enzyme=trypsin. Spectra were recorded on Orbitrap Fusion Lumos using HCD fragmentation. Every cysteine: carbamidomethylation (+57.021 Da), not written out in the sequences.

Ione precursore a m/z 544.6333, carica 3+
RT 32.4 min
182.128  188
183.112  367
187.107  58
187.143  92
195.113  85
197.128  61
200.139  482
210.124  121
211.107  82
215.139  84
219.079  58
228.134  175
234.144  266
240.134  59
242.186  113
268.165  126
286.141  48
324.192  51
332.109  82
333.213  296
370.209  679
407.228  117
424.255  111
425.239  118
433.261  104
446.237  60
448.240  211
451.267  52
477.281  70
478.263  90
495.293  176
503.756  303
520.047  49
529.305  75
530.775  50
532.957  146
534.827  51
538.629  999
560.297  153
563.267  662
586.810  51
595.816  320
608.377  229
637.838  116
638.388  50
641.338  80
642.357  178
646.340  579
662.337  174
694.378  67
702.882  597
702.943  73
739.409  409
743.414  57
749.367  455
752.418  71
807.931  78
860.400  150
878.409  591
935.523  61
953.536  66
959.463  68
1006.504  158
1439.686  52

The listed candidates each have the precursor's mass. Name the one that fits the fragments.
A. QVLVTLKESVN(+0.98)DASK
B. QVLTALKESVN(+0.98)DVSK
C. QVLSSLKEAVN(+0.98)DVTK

Option B: QVLTALKESVN(+0.98)DVSK. For the b and y ions, the match counts are 5 for A, 15 for B and 4 for C.

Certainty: high, 99%
Ion assignments: {"187.107": "int. SV", "187.143": "int. LT-CO", "197.128": "int. LT-H2O", "200.139": "a2", "210.124": "b2-H2O", "211.107": "b2-NH3", "215.139": "int. LT", "228.134": "b2", "234.144": "y2", "242.186": "int. LK", "324.192": "b3-NH3", "333.213": "y3", "424.255": "b4-H2O", "425.239": "b4-NH3", "433.261": "b8-H2O++", "448.240": "y4", "495.293": "b5-H2O", "503.756": "y9++", "538.629": "p-H2O+++", "560.297": "y10++", "563.267": "y5", "586.810": "y11-H2O++", "595.816": "y11++", "608.377": "b6-H2O", "641.338": "b12-H2O++", "646.340": "y12++", "662.337": "y6", "702.882": "y13++", "743.414": "y14-H2O++", "749.367": "y7", "752.418": "y14++", "860.400": "y8-H2O", "878.409": "y8", "953.536": "b9-NH3", "1006.504": "y9"}